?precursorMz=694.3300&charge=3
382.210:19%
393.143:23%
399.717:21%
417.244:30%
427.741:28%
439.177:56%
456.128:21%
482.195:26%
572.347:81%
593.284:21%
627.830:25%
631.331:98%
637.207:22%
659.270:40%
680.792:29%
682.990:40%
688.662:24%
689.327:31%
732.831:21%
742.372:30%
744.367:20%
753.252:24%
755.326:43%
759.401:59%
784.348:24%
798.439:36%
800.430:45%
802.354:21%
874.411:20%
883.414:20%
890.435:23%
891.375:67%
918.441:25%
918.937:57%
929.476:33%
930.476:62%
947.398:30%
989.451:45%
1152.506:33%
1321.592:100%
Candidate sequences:
1. KLTTQPEMYDDQDVLER (99%)
PTMs: none; Calculated monoisotopic mass: 2079.9783 Da; Precursor error: -4.9 ppm; Matched intensity: 38%; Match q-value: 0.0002; Protein: Fructokinase-like protein 1 (D9IWN9); Observed mass: 2079.968 Da; Stretches of unproven order: K1-Q5, P6-E7, D13-V14, L15-R17
Explained peaks:
m/z 631.331: y5
m/z 572.347: b5
m/z 759.401: y6
m/z 989.451: y8
m/z 755.326: y12++
m/z 798.439: b7
m/z 1152.506: y9
m/z 929.476: b8
m/z 417.244: y3
m/z 742.372: y6-NH3
m/z 688.662: parent-NH3+++
m/z 399.717: b7++
m/z 874.411: y7

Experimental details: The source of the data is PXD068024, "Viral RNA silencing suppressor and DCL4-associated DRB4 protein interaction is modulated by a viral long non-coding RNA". The sample was prepared from Nicotiana benthamiana. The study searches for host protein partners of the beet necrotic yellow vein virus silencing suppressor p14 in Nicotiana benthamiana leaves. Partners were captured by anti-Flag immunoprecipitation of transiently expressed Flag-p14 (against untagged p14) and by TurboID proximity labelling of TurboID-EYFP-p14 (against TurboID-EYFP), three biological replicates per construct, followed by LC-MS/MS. Experimental condition: material: leaf; treatment: TurboID-EYFP-p14 (bait); extract: streptavidin enrichment of biotinylated proteins; dose: 200 µM biotin; time: 40 h post-infiltration plus 6 h biotin; method: timsTOF Pro 2, DDA. Digestion was done with trypsin.